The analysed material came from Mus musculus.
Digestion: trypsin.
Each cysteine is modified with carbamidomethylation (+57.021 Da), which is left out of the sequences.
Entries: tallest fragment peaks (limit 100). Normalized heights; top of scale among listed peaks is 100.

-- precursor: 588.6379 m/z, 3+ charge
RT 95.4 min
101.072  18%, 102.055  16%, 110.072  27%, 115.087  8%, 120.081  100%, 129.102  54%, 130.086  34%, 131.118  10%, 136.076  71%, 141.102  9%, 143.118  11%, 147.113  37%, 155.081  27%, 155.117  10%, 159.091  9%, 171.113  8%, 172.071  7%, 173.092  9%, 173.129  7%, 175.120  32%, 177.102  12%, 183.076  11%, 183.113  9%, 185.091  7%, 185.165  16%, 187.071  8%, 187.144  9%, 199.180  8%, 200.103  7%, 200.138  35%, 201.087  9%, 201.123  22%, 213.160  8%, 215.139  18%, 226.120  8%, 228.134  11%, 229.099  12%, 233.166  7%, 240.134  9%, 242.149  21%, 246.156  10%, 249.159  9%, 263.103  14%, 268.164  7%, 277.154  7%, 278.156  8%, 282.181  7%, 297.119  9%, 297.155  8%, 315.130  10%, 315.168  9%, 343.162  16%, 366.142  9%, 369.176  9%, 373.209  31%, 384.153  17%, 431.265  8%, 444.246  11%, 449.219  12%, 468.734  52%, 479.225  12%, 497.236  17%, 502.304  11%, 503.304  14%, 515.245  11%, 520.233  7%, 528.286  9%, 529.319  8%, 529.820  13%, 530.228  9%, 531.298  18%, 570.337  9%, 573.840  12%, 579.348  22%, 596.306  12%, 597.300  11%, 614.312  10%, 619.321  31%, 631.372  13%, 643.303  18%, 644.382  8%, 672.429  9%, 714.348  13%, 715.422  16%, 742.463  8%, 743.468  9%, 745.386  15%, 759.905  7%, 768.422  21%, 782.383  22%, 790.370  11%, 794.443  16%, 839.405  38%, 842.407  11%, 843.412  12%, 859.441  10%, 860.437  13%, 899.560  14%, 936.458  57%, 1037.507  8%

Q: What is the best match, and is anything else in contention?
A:
1. EANSIVITPGYGLCAAK (near certain)

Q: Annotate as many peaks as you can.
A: y1 = 147.113; y4 = 449.219; y6 = 619.321; y7 = 782.383; y8 = 839.405; y9 = 936.458; y9(2+) = 468.734; y10 = 1037.507; b2 = 201.087; b3 = 315.130; b5 = 515.245; b6 = 614.312; y1-H2O = 129.102; y1-NH3 = 130.086; y2-H2O = 200.138; y2-NH3 = 201.123; b2-H2O = 183.076; b3-H2O = 297.119; b4-H2O = 384.153; b5-H2O = 497.236; b6-H2O = 596.306; a1 = 102.055; a2 = 173.092; internal NSI-H2O = 297.155; internal NSI = 315.168; imm. Y = 136.076

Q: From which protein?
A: NAD(P) transhydrogenase, mitochondrial (Nnt, Q61941), residues 923 to 939.

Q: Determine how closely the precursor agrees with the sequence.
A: The error is -0.3 ppm relative to the theoretical m/z of 588.6381.